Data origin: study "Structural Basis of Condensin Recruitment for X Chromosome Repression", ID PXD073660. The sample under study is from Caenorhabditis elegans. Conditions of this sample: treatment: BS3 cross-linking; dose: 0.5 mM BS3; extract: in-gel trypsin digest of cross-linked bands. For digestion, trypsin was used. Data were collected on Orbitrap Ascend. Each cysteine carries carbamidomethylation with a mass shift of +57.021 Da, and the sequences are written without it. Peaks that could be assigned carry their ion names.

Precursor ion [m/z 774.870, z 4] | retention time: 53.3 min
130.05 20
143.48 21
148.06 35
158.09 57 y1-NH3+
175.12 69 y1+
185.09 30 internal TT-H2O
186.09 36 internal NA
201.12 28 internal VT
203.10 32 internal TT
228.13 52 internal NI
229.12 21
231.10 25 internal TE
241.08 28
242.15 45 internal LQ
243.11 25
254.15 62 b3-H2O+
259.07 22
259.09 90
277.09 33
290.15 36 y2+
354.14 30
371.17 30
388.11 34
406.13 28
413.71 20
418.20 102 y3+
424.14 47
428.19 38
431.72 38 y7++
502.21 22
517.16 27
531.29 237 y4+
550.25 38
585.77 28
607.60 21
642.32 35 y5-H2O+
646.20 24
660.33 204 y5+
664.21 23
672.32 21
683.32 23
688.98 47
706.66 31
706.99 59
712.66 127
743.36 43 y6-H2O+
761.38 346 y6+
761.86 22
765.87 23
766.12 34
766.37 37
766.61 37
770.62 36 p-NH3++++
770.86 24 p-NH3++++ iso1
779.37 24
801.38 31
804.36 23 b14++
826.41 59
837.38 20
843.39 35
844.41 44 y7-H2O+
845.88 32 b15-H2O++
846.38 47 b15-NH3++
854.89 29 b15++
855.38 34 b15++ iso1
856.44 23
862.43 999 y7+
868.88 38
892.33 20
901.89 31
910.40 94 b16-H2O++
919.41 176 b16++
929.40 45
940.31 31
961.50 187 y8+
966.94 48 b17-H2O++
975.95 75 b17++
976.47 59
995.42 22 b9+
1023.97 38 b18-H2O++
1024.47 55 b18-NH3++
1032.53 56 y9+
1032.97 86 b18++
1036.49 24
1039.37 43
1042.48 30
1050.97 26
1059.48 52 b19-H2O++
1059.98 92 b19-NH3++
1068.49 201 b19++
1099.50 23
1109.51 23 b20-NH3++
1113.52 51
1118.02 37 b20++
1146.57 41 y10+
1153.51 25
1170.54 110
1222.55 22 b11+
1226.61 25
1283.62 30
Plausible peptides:
* GTLQTM(ox)M(ox)AENIRDNTELNAVTTELQDR [0.99]
Mods: oxidation on M6 and oxidation on M7; Calculated mass: 3095.4499 Da; Cleavages seen: 15 of 26; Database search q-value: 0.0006; Protein: Chromosome condensation protein dpy-27 (dpy-27, P48996)